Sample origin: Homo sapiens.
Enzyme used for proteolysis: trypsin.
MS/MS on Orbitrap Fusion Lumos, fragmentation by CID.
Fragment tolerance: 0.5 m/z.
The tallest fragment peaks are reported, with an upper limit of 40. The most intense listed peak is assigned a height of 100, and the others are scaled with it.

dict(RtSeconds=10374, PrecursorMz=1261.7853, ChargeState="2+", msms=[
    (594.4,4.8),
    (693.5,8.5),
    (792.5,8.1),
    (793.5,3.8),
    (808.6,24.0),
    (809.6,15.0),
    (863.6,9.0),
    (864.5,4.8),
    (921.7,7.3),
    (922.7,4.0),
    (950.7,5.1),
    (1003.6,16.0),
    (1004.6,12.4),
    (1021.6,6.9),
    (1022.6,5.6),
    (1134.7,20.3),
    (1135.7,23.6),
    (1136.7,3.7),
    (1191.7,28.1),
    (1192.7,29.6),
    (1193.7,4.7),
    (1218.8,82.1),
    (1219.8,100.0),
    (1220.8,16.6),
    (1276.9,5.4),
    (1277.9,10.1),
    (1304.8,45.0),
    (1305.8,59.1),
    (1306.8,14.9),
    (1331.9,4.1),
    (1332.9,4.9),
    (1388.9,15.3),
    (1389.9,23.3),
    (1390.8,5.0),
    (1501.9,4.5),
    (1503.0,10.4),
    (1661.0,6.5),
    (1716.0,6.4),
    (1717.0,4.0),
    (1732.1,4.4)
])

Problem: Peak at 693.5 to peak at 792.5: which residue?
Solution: The match is valine (V): gap 99.0, residue mass 99.1.

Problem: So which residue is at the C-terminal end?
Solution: K (lysine).

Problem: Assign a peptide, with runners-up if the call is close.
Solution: [+304.2071]-AFAVVASALGIPSLLPFLK[+304.2071]
Match confidence: firm, 99%

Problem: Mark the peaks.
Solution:
- b3, 594.4
- b4, 693.5
- b5, 792.5
- b5 isotope, 793.5
- y4, 808.6
- y4 isotope, 809.6
- b6, 863.6
- b6 isotope, 864.5
- y5, 921.7
- b7, 950.7
- b8-H2O, 1003.6
- b8-H2O isotope, 1004.6
- b8, 1021.6
- b8 isotope, 1022.6
- b9, 1134.7
- b10, 1191.7
- y8, 1218.8
- a11, 1276.9
- b11, 1304.8
- y9, 1331.9
- y10, 1388.9
- y11, 1501.9

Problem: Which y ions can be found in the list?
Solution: y4, y5, y8, y9, y10 and y11.